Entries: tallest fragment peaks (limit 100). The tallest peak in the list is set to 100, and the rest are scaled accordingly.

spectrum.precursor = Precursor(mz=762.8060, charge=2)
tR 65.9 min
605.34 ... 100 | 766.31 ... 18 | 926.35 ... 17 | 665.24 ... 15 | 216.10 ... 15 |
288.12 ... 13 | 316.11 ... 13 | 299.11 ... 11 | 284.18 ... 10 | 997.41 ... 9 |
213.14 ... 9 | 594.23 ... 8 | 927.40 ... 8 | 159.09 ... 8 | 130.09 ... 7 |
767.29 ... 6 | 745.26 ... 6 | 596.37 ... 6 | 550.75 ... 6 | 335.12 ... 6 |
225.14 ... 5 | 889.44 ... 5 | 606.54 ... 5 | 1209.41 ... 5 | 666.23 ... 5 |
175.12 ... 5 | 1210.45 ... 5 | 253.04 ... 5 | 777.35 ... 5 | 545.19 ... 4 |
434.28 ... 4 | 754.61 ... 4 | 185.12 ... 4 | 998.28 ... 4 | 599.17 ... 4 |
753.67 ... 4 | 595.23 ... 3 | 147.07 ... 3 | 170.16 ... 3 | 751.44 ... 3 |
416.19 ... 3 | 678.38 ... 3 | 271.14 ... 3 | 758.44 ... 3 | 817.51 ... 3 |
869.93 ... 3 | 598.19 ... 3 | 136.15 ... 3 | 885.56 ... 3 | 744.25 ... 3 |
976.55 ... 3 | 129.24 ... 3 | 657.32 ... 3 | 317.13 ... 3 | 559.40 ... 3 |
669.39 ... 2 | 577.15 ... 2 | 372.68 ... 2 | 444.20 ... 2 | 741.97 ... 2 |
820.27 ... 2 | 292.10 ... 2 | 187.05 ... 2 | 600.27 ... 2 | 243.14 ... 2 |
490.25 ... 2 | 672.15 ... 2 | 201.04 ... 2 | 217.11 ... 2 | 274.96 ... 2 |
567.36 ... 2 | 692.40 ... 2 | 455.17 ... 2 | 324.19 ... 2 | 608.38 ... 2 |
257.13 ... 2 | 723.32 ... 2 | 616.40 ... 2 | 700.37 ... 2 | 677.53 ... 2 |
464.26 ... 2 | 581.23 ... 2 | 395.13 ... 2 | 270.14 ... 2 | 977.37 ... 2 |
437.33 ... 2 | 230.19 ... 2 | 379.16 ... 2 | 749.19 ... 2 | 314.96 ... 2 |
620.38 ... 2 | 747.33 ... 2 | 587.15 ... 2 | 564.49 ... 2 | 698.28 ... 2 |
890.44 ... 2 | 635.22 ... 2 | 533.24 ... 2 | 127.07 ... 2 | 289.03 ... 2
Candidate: WEPDAC[+57.0215]TAC[+57.0215]VC[+57.0215]R (prob. 99%)
Modifications: carbamidomethylation on C6, carbamidomethylation on C9 and carbamidomethylation on C11
Elemental formula: C61H93N19O21S3
Explained intensity: 52%
Bonds covered: 9 of 11
Protein match: Kielin/chordin-like protein (Kcp, Q3U492)
Residues: 107-118
Ions assigned:
175.12,y1
288.12,a2
299.11,b2-NH3
316.11,b2
335.12,y2
395.13,b3-H2O
416.19,y3-H2O
434.28,y3
577.15,y4-NH3
581.23,b5-H2O
594.23,y4
595.23,y4 13C
599.17,b5
605.34,y10^2
665.24,y5
666.23,y5 13C
766.31,y6
767.29,y6 13C
926.35,y7
927.40,y7 13C
997.41,y8
998.28,y8 13C
1209.41,y10
1210.45,y10 13C

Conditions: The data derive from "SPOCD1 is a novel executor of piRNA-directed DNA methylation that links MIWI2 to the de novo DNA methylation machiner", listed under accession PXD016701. The material is from Mus musculus. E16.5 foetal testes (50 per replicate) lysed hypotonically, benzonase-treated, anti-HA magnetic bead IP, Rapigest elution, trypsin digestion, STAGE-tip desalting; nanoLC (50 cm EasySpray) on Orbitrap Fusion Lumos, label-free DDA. Sample details: material: foetal testis; time: embryonic day 16.5; genotype: wild type; treatment: benzonase; extract: anti-HA immunoprecipitation. The proteins were cleaved with trypsin. Fragment spectra were generated by HCD and measured on Orbitrap Fusion Lumos. Low-resolution MS/MS; allow 0.5 m/z on fragment masses.